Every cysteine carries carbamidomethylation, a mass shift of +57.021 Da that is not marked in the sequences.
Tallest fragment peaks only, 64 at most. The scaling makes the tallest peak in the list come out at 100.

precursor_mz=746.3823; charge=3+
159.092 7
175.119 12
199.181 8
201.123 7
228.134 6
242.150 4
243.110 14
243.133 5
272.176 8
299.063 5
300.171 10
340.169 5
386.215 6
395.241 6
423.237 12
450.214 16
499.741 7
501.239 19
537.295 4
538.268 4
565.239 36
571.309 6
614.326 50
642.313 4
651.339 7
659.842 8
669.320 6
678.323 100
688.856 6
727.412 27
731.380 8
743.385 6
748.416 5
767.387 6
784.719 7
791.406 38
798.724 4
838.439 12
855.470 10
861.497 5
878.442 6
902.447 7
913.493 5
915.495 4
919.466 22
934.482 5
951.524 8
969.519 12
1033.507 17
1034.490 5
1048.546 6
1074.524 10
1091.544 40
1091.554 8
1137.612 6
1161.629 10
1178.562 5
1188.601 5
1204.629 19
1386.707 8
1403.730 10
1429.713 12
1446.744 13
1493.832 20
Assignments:
- 175.119: y1 +R
- 450.214: y3 +QM(+15.99)
- 565.239: y4 +D
- 678.323: y5 +L
- 791.406: y6 +I
- 919.466: y7 +Q
- 1033.507: y8 +N
- 423.237: b4
- 748.416: b7 +PGK(+43.01)
- 861.497: b8 +L
- 1091.544: b10 +DD
- 1204.629: b11 +I
- 659.842: b12++ +N
- 1446.744: b13 +Q
- 386.215: y3-CH4SO
- 501.239: y4-CH4SO
- 614.326: y5-CH4SO
- 727.412: y6-CH4SO
- 855.470: y7-CH4SO
- 902.447: y7-NH3
- 731.380: b7-NH3
- 1074.524: b10-NH3
- 1429.713: b13-NH3
- 395.241: a4
- 228.134: int IN
- 242.150: int QI
- 243.110: int NQ
- 669.320: int PGK(+43.01)LDD
Top candidate: ATIHPGK(+43.01)LDDINQILDQM(+15.99)R (90%)
Modifications: carbamylation on K7 and oxidation on M18
Mass error: -0.9 ppm
Share of listed intensity explained: 68%
Measured neutral mass: 2236.125 Da

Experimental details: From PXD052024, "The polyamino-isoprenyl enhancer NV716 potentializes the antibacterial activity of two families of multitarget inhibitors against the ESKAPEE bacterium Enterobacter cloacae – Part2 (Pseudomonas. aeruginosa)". Organism of origin: Pseudomonas aeruginosa BWHPSA046. Recorded for this sample: strain: PAO1; material: total cell lysate; extract: streptavidin enrichment of desthiobiotin-clicked proteins. Digestion of the proteins employed trypsin. Spectra were acquired on Q Exactive Plus. Fragments with a clear isotope pattern were recalculated as singly charged ions.